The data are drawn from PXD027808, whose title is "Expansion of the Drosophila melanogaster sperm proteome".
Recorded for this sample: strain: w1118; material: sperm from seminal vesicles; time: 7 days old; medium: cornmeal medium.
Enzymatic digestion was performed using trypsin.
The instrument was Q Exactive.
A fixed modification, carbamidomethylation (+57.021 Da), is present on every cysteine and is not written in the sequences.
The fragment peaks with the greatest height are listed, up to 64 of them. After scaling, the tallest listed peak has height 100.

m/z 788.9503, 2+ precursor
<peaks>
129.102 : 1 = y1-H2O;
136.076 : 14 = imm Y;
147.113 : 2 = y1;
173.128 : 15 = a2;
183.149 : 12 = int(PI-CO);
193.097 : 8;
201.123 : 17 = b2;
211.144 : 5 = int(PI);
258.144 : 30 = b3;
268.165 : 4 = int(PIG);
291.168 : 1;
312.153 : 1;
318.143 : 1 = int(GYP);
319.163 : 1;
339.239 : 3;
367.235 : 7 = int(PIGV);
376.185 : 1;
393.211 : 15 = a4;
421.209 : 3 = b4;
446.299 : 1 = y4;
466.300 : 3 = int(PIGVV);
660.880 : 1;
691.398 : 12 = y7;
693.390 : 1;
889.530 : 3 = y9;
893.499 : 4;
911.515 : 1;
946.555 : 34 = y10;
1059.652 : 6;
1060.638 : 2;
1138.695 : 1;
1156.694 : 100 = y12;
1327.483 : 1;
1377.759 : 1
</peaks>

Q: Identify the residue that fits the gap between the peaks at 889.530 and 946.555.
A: The difference is 57.025, which corresponds to glycine (G), residue mass 57.021.

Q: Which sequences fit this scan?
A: SLGYPIGVVSGTTVVK
Match probability: 99%

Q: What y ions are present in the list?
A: y1, y4, y7, y9, y10 and y12.

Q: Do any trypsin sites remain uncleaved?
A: None were missed.

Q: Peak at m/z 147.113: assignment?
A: m/z 147.113: y1, the last residue (K), charge 1+.